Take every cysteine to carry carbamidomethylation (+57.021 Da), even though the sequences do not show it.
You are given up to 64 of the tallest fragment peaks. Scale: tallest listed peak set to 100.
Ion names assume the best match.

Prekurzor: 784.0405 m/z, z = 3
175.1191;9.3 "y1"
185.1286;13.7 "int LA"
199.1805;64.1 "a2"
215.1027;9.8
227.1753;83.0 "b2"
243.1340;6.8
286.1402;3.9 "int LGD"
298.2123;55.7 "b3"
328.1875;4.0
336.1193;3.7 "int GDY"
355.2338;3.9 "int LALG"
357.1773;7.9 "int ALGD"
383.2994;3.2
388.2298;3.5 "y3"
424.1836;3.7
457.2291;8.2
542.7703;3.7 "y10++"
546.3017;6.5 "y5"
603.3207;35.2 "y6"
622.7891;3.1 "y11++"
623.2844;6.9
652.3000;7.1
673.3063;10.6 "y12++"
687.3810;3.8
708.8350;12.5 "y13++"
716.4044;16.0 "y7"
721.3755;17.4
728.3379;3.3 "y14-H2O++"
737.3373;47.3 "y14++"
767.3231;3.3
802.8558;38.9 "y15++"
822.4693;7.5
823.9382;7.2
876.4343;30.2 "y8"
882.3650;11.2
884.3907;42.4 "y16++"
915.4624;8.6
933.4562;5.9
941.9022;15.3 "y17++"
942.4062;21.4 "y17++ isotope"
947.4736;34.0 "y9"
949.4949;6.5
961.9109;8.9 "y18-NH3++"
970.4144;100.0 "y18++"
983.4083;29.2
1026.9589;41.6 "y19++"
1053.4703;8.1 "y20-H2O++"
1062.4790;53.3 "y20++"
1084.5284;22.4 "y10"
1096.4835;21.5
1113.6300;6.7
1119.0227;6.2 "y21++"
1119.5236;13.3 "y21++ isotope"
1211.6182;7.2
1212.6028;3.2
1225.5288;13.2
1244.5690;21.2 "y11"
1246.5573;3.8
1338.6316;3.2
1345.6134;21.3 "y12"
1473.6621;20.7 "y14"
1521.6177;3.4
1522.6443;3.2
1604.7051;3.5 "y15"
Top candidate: ILALGDYMGATCHACIGGTNVR (99%)
Modified residues: only the fixed ones | Chemical formula: C98H160N30O31S3 | Precursor mass error: -1.3 ppm | Intensity explained: 80% | Bond coverage: 19 of 21 | Species: Homo sapiens | Precursor neutral mass: 2349.100 Da | Residues whose order the peaks leave open: G18-T19, N20-V21

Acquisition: Derived from Homo sapiens. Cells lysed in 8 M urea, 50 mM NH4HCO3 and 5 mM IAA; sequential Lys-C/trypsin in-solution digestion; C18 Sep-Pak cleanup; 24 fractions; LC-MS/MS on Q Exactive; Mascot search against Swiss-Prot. Recorded for this sample: run type: fraction series; strain: Hep3B; material: cells; health: hepatocellular carcinoma; method: Q Exactive, data-dependent LC-MS/MS; fraction: fraction 17. Fragmentation: HCD.